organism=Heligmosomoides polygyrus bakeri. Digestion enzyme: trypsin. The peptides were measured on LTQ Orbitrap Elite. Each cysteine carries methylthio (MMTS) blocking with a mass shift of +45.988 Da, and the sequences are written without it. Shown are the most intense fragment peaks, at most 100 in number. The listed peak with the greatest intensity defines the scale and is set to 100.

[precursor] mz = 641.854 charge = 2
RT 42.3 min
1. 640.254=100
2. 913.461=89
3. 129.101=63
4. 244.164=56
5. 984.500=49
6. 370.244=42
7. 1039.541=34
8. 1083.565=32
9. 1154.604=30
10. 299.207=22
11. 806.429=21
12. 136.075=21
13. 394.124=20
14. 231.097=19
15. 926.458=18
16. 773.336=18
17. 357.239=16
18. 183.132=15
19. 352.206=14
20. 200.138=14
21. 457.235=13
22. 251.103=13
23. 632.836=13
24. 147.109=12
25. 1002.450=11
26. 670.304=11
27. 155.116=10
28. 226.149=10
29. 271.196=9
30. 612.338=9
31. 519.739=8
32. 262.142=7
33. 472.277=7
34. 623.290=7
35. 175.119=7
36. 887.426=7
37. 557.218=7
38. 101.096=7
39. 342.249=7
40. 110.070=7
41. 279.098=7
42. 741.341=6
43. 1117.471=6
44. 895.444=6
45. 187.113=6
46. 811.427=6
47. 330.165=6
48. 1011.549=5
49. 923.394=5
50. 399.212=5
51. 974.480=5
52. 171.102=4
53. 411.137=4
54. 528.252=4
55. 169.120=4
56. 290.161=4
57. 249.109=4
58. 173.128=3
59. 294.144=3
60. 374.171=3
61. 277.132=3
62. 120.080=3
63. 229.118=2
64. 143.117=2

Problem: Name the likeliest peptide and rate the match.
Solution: KAVAPTQDDLPK
Probability: 0.99
Alternative assignments: none

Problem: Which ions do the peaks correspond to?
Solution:
- 244.16: y2
- 472.28: y4
- 913.46: y8
- 457.24: y8^2
- 984.50: y9
- 1083.57: y10
- 1154.60: y11
- 200.14: b2
- 299.21: b3
- 370.24: b4
- 811.43: b8
- 926.46: b9
- 1039.54: b10
- 129.10: y1-H2O
- 895.44: y8-H2O
- 342.25: a4
- 1011.55: a10
- 229.12: int DL
- 557.22: int PTQDD
- 670.30: int PTQDDL